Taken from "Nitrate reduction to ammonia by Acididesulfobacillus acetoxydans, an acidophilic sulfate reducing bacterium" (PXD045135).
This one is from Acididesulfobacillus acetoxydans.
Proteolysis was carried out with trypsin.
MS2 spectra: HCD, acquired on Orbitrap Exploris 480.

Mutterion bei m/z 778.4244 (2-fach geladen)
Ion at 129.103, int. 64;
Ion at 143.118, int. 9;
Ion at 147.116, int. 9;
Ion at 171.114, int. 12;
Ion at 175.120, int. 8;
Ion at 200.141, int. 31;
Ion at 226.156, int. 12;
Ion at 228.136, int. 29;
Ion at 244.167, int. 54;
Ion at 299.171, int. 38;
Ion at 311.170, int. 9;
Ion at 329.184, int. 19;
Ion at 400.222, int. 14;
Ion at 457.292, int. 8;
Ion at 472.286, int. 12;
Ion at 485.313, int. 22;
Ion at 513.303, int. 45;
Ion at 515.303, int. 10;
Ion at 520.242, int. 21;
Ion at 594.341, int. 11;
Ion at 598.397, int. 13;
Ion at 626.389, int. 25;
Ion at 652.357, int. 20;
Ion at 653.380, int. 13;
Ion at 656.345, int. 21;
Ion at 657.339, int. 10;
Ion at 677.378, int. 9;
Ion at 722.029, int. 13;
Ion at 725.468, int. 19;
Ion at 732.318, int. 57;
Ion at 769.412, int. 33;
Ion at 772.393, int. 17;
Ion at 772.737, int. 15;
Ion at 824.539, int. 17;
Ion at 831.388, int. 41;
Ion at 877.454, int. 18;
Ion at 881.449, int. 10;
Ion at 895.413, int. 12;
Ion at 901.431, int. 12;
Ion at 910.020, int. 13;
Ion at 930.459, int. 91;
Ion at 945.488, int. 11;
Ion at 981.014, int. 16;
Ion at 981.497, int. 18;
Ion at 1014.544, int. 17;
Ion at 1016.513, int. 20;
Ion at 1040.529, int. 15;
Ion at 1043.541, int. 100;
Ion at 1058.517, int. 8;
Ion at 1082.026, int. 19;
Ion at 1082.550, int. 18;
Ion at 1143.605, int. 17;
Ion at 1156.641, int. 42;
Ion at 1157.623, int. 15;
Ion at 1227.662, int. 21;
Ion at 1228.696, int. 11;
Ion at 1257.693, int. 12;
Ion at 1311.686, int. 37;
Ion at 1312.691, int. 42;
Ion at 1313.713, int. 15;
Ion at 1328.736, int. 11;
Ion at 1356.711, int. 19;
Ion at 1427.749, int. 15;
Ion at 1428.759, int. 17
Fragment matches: y1 175.120, y4 520.242, y6 732.318, y7 831.388, y8 930.459, y9 1043.541, y10 1156.641, y11 1227.662, y12 1356.711, y13 1427.749, b2 200.141, b3 329.184, b4 400.222, b5 513.303, b6 626.389, b7 725.468, b8 824.539, b3-H2O 311.170, a5 485.313, a6 598.397, precursor-H2O^2 769.412, y13 isotope 1428.759
Rank 1: KAEAIIVVPDEESR (prob. 99%)
PTMs: none
Chemical formula: C67H114N18O24
Precursor error: +5.7 ppm
Bonds covered: 10 of 13
Taxon: Acididesulfobacillus acetoxydans
Measured neutral mass: 1554.834 Da
Residues whose order the peaks leave open: P9-D10, E11-S13